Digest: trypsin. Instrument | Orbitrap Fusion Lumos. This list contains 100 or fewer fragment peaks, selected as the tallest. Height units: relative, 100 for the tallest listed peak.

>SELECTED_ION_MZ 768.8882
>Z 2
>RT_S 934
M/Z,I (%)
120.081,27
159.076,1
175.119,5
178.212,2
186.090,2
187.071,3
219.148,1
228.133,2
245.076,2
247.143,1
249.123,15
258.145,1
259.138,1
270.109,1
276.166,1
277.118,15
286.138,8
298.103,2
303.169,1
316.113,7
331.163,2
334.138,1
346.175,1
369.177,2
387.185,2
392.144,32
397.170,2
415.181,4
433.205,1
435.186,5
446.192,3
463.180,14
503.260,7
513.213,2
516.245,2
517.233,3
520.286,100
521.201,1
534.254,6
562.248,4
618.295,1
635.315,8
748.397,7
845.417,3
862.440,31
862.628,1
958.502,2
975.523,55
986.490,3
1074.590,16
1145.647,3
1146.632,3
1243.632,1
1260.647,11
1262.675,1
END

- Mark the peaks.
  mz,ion
520.29,y4
975.52,y8
392.14,b3
862.44,y7
120.08,imm(F)
1074.59,y9
249.12,a2
277.12,b2
463.18,b4
1260.65,y11
286.14,internal DAV
635.32,y5
503.26,y4-NH3
748.40,y6
316.11,internal EDA
534.25,a5
435.19,a4
175.12,y1
415.18,internal EDAV
562.25,b5
187.07,internal DA
845.42,y7-NH3
958.50,y8-NH3
245.08,internal ED
228.13,internal IN
298.10,internal EDA-H2O
259.14,y2-NH3
159.08,internal DA-CO
276.17,y2
346.18,internal PFT
1243.63,y11-NH3

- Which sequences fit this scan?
  #1 FEDAVINLDPFTR (0.99)

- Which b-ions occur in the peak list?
  b2, b3, b4 and b5.